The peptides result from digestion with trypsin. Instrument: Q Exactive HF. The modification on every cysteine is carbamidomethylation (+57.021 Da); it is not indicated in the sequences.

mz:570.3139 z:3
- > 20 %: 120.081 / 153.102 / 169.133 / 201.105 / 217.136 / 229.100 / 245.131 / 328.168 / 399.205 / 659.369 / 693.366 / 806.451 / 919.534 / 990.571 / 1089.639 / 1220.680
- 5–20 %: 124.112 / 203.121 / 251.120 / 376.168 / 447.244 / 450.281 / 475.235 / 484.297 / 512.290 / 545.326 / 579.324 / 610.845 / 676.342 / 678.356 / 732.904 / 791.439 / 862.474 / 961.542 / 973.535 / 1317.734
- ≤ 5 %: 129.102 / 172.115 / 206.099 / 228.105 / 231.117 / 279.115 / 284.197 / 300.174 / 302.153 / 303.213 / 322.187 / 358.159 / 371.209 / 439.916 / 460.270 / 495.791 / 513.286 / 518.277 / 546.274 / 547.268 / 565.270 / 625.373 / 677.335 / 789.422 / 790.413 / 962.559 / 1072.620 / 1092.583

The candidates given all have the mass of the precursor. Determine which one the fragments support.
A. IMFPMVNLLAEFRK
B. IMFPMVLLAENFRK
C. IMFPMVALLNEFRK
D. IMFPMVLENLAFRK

Option C. For the b and y ions, the match counts are 13 for A, 13 for B, 17 for C and 12 for D.

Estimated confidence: 99%
Labelled peaks: imm(F) 120.081, y1-H2O 129.102, internal PM-CO 201.105, internal MV-CO 203.121, a2 217.136, internal PM 229.100, internal MV 231.117, b2 245.131, internal MF-CO 251.120, internal MF 279.115, internal VAL 284.197, internal MVA 302.153, y2 303.213, internal PMV 328.168, internal MFP 376.168, internal PMVA 399.205, y11(3+) 439.916, y3 450.281, y7(2+) 460.270, internal FPMV 475.235, y8(2+) 495.791, internal PMVAL 512.290, y9(2+) 545.326, y4 579.324, y10(2+) 610.845, internal PMVALL 625.373, y11(2+) 659.369, y5-NH3 676.342, y5 693.366, y12(2+) 732.904, y6-NH3 789.422, y6 806.451, y7 919.534, y8 990.571, y9-NH3 1072.620, y9 1089.639, y10 1220.680, y11 1317.734